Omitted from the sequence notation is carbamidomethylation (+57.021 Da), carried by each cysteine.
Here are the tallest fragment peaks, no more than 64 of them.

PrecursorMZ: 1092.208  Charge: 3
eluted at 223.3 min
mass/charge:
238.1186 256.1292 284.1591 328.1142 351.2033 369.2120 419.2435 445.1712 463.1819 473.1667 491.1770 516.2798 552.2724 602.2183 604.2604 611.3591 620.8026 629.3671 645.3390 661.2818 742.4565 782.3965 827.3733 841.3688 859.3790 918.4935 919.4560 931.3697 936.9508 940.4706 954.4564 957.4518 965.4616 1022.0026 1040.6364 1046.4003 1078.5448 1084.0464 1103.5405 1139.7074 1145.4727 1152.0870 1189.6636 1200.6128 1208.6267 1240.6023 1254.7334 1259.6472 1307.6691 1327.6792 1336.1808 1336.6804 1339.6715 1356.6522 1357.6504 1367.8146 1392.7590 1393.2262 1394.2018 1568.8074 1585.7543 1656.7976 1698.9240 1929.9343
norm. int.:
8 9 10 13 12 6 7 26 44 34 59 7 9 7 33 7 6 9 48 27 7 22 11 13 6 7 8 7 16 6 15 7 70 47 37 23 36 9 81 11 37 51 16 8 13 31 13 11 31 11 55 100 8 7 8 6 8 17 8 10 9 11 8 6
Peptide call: [Gln->pyro-Glu]-QESYLGPTLFLLGGNSQFVHPSHHPEIMR (99%)
Mods: cyclisation to pyroglutamate on the N-terminus
Bonds covered: 17 of 28
Source protein: sn-1-specific diacylglycerol lipase ABHD11 (ABHD11, Q8NFV4)
Protein positions: 244-272
Taxon: Homo sapiens
Measured neutral mass: 3273.602 Da
Order not fixed by the main ion series: Q1-S3, P7-T8, G14-F18, P21-S22, P25-E26, I27-R29
Peak labels: y3+ +IMR (419.2435), y5+ +PE (645.3390), y6+ +H (782.3965), y7+ +H (919.4560), y9+ +PS (1103.5405), y9++ (552.2724), y10+ +H (1240.6023), y10++ (620.8026), y11+ +V (1339.6715), y16++ (936.9508), y17++ +G (965.4616), y18++ +L (1022.0026), y19++ +L (1078.5448), y20++ +F (1152.0870), y21++ +L (1208.6267), y23++ +PT (1307.6691), y24++ +G (1336.1808), b3+ +[Gln->pyro-Glu]-QES (328.1142), b4+ +Y (491.1770), b5+ +L (604.2604), b6+ +G (661.2818), b8+ +PT (859.3790), b4-H2O+ (473.1667), b8-H2O+ (841.3688), b9-H2O+ (954.4564), a4+ (463.1819), internal-GPT-H2O (238.1186), internal-GPT (256.1292), internal-LGPT (369.2120), y24++ isotope (1336.6804)

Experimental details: Organism of origin: Homo sapiens. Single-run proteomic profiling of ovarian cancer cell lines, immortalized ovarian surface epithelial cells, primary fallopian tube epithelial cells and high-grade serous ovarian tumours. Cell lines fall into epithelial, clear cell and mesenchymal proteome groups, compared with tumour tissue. Sample conditions: material: high-grade serous ovarian tumour tissue; clinical group: high-grade serous ovarian cancer. Proteins were subjected to digestion with trypsin. The peptide ions were fragmented by HCD.